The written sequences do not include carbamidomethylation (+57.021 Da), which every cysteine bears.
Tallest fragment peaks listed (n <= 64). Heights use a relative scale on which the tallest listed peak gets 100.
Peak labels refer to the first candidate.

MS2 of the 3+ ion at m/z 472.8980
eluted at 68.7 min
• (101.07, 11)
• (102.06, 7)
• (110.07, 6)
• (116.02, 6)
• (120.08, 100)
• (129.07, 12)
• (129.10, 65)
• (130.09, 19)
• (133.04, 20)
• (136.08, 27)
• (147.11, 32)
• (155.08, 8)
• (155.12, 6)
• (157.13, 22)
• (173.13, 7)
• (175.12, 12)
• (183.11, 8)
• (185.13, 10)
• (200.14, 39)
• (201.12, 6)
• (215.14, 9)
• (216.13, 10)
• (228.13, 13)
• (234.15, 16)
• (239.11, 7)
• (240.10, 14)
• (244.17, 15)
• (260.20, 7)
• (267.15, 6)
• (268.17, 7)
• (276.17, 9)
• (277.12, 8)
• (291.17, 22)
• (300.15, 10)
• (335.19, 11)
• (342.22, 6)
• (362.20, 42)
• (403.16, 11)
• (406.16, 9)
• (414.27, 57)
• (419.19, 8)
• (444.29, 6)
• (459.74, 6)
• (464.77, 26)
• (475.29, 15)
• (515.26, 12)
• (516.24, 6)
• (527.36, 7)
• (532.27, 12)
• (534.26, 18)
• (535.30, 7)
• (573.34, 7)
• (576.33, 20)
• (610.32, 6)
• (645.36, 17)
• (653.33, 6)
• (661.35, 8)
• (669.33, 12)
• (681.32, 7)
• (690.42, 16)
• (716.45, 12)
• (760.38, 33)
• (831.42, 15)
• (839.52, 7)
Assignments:
102.06  imm E
120.08  imm F
129.10  y1-H2O
130.09  y1-NH3
133.04  imm C(cam)
147.11  y1
216.13  y2-H2O
234.15  y2
276.17  b2
291.17  y3
362.20  y4
406.16  FEE internal
475.29  y5
516.24  b4-H2O
534.26  b4
576.33  y6
653.33  a5
681.32  b5
Possible identities:
1. KFEEFCTLAGSK (0.99)
PTMs: only the fixed ones
Molecular formula: C63H97N15O20S
Monoisotopic mass: 1415.6755 Da
Precursor mass error: -2.3 ppm
Stretches of unproven order: K1-F2

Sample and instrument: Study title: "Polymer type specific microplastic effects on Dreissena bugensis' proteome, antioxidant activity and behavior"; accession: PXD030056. The material is from Dreissena rostriformis bugensis. Sample conditions: material: digestive gland. Digestion was done with trypsin. Acquisition was done on Q Exactive HF-X.